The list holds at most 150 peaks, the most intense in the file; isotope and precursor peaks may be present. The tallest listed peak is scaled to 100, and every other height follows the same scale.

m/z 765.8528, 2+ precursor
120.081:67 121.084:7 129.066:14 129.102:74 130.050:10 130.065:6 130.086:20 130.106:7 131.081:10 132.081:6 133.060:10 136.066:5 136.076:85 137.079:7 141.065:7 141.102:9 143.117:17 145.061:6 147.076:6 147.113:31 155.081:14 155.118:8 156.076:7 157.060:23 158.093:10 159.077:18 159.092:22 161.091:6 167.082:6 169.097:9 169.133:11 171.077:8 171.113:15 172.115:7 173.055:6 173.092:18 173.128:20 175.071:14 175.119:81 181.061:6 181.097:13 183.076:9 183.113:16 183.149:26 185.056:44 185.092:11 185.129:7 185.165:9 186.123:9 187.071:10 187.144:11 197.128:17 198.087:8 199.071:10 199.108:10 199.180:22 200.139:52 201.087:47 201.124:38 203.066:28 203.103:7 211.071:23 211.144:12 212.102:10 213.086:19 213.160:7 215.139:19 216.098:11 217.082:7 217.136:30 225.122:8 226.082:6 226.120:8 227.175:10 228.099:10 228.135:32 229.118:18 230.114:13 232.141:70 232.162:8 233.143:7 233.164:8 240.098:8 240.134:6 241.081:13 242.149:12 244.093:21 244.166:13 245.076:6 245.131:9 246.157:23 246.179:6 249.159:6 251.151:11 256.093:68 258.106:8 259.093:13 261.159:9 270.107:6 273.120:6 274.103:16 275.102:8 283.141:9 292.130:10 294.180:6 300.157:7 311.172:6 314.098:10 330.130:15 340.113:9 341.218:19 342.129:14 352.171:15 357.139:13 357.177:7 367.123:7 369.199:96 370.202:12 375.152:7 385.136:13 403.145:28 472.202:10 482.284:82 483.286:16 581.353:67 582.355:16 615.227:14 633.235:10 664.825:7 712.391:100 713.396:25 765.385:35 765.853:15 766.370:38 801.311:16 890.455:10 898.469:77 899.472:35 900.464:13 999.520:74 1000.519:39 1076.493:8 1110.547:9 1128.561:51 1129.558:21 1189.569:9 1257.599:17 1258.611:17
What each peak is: [(175.119, "y1"), (232.141, "y2"), (369.199, "y3"), (482.284, "y4"), (581.353, "y5"), (712.391, "y6"), (898.469, "y7"), (999.520, "y8"), (1128.561, "y9"), (1257.599, "y10"), (664.825, "y11 2+"), (203.066, "b2"), (274.103, "b3"), (403.145, "b4"), (633.235, "b6"), (158.093, "y1-NH3"), (352.171, "y3-NH3"), (1110.547, "y9-H2O"), (185.056, "b2-H2O"), (256.093, "b3-H2O"), (385.136, "b4-H2O"), (615.227, "b6-H2O"), (801.311, "b7-H2O"), (175.071, "a2"), (375.152, "a4"), (765.853, "p 2+"), (131.081, "internal SA-CO"), (141.065, "internal SA-H2O"), (159.077, "internal SA"), (173.092, "internal AE-CO"), (183.076, "internal AE-H2O"), (185.165, "internal VI-CO"), (201.087, "internal AE"), (213.160, "internal VI"), (241.081, "internal EE-H2O"), (251.151, "internal IH"), (259.093, "internal EE"), (330.130, "internal AEE"), (159.092, "imm. W"), (233.143, "y2 isotope"), (370.202, "y3 isotope"), (483.286, "y4 isotope"), (582.355, "y5 isotope"), (713.396, "y6 isotope"), (899.472, "y7 isotope"), (1000.519, "y8 isotope"), (1129.558, "y9 isotope"), (1258.611, "y10 isotope")]
Top candidate: N[Deamidated]SAEETWMVIHGR
Assignment confidence: 99%
PTMs: deamidation on N1; Error: -1.5 ppm; Share of listed intensity explained: 50%; Protein: Cytochrome b5 type B (Cyb5b, Q9CQX2); Taxon: Mus musculus; Order not fixed by the main ion series: N1-S2

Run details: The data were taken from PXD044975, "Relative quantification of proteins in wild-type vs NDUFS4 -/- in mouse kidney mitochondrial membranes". Species: Mus musculus. Kidney mitochondrial membranes (20 µg) digested with trypsin in 0.5% deoxycholate for 48 h; deoxycholate removed by ethyl acetate extraction; nano C18 reverse-phase LC, 84 min gradient; Q Exactive Plus, HCD top-10 DDA, label-free. Sample conditions: material: kidney mitochondrial membranes; genotype: wild type; health: healthy; time: age 4-5 weeks. The protease used was trypsin. Fragmentation used: HCD.